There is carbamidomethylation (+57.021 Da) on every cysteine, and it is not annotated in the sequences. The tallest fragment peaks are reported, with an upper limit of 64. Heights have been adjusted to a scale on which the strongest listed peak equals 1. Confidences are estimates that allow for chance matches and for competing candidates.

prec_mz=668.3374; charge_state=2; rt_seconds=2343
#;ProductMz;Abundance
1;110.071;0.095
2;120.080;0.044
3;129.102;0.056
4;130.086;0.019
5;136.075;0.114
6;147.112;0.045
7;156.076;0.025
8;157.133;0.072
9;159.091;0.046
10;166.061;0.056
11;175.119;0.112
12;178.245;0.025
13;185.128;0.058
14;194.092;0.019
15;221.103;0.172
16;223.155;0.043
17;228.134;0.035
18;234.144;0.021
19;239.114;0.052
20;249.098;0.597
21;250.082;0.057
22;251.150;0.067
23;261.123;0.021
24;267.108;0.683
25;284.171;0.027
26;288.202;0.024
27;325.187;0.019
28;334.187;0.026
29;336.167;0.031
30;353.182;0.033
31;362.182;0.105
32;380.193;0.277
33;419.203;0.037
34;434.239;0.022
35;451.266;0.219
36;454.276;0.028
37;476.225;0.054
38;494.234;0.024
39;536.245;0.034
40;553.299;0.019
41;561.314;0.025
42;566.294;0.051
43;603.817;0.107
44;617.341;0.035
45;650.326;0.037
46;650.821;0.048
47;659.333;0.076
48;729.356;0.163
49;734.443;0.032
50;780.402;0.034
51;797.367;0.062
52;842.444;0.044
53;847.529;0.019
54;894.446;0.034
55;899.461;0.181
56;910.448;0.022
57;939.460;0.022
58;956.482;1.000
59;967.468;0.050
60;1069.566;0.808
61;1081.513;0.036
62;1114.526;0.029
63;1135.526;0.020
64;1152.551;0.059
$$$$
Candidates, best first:
1. EHLGGIYDYLR [0.99]
Modified residues: none
Elemental formula: C61H90N16O18
Error: -1.2 ppm
Explained intensity: 77%
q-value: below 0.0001
Residues whose order the peaks leave open: none
Peak assignments: 956.48 [y8] | 1069.57 [y9] | 267.11 [b2] | 249.10 [b2-H2O] | 380.19 [b3] | 451.27 [y3] | 899.46 [y7] | 729.36 [y5] | 136.08 [imm. Y] | 175.12 [y1] | 603.82 [y10(2+)] | 362.18 [b3-H2O] | 110.07 [imm. H] | 659.33 [precursor-H2O(2+)] | 251.15 [int(HL)] | 476.23 [b5-H2O] | 239.11 [a2] | 566.29 [y4] | 842.44 [y6] | 223.16 [int(HL-CO)] | 419.20 [b4-H2O] | 228.13 [int(LGG)] | 494.23 [b5] | 288.20 [y2] | 939.46 [y8-NH3] | 434.24 [y3-NH3]

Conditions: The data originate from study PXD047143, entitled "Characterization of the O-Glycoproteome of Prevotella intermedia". The sample is from Prevotella intermedia ATCC 25611 = DSM 20706. Experimental condition: strain: ATCC 25611. Protein digestion was performed with trypsin. Run on Orbitrap Fusion Lumos.